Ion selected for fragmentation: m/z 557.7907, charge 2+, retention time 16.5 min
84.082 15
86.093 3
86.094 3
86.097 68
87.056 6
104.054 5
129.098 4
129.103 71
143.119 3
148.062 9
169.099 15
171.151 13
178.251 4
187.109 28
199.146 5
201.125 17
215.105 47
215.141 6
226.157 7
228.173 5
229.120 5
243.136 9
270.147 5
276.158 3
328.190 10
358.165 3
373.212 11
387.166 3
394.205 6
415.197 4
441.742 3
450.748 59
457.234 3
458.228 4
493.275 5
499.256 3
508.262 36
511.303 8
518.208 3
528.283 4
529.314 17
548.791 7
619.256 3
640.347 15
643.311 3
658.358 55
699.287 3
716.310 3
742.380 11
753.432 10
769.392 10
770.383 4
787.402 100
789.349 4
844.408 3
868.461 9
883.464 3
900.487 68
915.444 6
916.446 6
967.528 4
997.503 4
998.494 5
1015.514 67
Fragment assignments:
148.062 → y1
276.158 → y2
373.212 → y3
529.314 → y4
658.358 → y5
787.402 → y6
394.205 → y6²⁺
900.487 → y7
450.748 → y7²⁺
1015.514 → y8
508.262 → y8²⁺
215.105 → b2
328.190 → b3
457.234 → b4
742.380 → b6
967.528 → b8
511.303 → y4-H2O
640.347 → y5-H2O
769.392 → y6-H2O
770.383 → y6-NH3
883.464 → y7-NH3
441.742 → y7-H2O²⁺
997.503 → y8-H2O
998.494 → y8-NH3
499.256 → y8-H2O²⁺
187.109 → a2
548.791 → prec-H2O²⁺
201.125 → int. DI-CO
215.141 → int. IE-CO
226.157 → int. PK
229.120 → int. DI
243.136 → int. IE
358.165 → int. DIE
415.197 → int. EER
528.283 → int. IEER
84.082 → Imm-K-NH3
86.097 → Imm-L/I
Plausible peptides:
  VDIEERPKE (prob. 99%)
PTMs: none | Elemental formula: C47H79N13O18 | Monoisotopic mass: 1113.5666 Da | Precursor error: +0.2 ppm | Explained intensity: 78% | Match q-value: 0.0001 | Observed mass: 1113.567 Da | Order taken from the database: none

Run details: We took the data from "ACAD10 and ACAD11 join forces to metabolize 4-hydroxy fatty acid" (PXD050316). Species sampled: Homo sapiens. Sample details: material: cell lysate affinity pull-down; extract: anti-HA pull-down. Digestion was done with Glu-C. The peptide ions were fragmented by HCD; the mass spectrometer was Orbitrap Fusion Lumos.